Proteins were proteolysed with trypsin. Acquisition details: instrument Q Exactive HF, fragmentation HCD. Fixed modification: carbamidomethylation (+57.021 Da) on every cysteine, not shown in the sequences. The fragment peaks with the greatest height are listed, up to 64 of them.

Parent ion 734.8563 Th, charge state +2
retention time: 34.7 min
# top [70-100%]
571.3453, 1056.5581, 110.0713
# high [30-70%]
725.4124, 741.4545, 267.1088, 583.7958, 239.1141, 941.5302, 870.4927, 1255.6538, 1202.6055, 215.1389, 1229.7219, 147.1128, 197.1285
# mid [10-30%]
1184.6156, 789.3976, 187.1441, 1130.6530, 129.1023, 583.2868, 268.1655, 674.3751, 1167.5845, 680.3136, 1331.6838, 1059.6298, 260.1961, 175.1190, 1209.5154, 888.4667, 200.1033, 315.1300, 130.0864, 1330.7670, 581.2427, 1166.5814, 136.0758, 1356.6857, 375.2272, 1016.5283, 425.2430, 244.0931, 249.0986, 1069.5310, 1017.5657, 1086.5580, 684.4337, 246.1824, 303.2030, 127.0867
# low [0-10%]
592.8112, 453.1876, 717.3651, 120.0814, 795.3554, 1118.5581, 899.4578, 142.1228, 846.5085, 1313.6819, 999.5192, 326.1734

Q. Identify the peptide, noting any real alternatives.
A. HEWQVN[Deamidated]GLDELK (99%)

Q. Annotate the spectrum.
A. y(1) 147.1128; y(2) 260.1961; y(6) 674.3751; y(7) 789.3976; y(8) 888.4667; y(9) 1016.5283; y(10) 1202.6055; b(2) 267.1088; b(3) 453.1876; b(4) 581.2427; b(5) 680.3136; b(10) 1209.5154; y(1)-H2O 129.1023; y(1)-NH3 130.0864; b(2)-H2O 249.0986; a(2) 239.1141; imm H 110.0713

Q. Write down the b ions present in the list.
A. b2, b3, b4, b5 and b10.

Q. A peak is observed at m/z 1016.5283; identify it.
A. The peak at m/z 1016.5283 is assigned to y(9), which represents the last 9 residues (QVNGLDELK), charge 1+.

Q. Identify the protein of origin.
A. Cofilin 1 (cfl1, A0A8D3B262), residues 155 to 166.

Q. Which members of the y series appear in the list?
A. y1, y2, y6, y7, y8, y9 and y10.